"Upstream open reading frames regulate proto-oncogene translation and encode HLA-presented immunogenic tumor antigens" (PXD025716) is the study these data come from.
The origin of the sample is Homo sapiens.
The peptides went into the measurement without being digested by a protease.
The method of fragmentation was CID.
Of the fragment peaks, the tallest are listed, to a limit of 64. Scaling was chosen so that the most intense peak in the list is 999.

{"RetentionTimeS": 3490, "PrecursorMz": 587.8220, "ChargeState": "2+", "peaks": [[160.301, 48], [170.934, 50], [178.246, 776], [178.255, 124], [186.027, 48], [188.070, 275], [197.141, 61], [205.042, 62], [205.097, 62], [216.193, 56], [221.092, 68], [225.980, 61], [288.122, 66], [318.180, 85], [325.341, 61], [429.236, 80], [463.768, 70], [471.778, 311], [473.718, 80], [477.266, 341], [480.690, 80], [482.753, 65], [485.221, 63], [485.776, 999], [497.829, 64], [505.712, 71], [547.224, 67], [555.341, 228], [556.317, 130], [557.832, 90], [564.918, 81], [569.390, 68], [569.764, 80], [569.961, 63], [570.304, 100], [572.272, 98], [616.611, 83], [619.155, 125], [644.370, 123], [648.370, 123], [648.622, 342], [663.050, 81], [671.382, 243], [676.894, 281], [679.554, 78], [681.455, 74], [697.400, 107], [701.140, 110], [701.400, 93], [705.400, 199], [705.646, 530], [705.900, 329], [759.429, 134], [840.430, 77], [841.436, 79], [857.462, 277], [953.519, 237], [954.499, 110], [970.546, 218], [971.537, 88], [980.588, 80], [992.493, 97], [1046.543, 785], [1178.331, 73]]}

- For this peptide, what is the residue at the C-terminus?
  Residue: tryptophan (W).

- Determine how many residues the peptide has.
  Length: 9 residues.

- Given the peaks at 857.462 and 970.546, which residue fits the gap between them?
  Measured gap 113.084 versus residue mass 113.084: a match to leucine or isoleucine (L/I).

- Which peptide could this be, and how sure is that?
  KGTERVWLW
Reliability: confident, 99%
Other contenders: none

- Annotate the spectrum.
  205.097: y1 | 318.180: y2 | 759.429: y5 | 1046.543: y8 | 671.382: b6 | 857.462: b7 | 429.236: b7^2 | 970.546: b8 | 485.776: b8^2 | 840.430: b7-17 | 953.519: b8-17 | 477.266: b8-17^2 | 555.341: int RVWL | 841.436: b7-17 M+1